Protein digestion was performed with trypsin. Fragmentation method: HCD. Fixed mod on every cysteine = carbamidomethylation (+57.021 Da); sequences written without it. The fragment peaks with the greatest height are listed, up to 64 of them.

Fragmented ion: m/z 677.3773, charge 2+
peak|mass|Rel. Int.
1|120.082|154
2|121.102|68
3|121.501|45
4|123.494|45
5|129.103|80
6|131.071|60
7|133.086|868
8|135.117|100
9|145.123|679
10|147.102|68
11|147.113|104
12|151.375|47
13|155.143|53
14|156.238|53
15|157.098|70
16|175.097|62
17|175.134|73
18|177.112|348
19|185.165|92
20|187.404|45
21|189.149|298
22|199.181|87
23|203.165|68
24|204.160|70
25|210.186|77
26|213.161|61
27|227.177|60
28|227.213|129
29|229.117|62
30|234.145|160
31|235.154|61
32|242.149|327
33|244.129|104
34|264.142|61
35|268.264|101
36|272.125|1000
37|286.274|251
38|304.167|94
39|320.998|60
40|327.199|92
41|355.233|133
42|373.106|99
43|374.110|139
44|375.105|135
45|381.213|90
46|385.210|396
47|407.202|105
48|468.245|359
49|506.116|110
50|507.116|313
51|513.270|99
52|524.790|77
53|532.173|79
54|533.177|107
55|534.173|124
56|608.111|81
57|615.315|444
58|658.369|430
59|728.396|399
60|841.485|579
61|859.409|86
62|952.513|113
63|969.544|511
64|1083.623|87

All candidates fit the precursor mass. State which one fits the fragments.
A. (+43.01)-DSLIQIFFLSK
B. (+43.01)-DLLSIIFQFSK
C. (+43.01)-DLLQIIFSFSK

C, that is, (+43.01)-DLLQIIFSFSK.

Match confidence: high
Ions assigned: 120.082: immonium F, 129.103: y1-18, 147.113: y1, 234.145: y2, 244.129: a2, 272.125: b2, 355.233: int LLQ, 381.213: y3, 385.210: b3, 468.245: y4, 513.270: b4, 615.315: y5, 728.396: y6, 841.485: y7, 952.513: y8-17, 969.544: y8